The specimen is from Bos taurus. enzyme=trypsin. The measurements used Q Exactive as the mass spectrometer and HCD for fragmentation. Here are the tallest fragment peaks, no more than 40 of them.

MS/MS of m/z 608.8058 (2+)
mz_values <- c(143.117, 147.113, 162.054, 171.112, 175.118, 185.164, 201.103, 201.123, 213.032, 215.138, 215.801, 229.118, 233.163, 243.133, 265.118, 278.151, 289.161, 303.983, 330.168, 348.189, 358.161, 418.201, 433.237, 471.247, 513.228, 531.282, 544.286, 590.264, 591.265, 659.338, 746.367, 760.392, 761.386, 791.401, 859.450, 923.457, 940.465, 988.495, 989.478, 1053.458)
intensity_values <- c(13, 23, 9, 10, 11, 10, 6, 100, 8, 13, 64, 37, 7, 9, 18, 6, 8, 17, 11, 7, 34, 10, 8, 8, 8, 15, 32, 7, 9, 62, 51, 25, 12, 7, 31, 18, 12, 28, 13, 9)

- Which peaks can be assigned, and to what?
  147.113: y(1)
433.237: y(4)
659.338: y(6)
330.168: y(6)^2
746.367: y(7)
859.450: y(8)
988.495: y(9)
229.118: b(2)
358.161: b(3)
471.247: b(4)
201.123: a(2)
215.138: IE-CO internal
243.133: IE internal
513.228: PEAQS internal

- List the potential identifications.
  DIELSPEAQSK
Probability correct: 99%
Other possibilities: none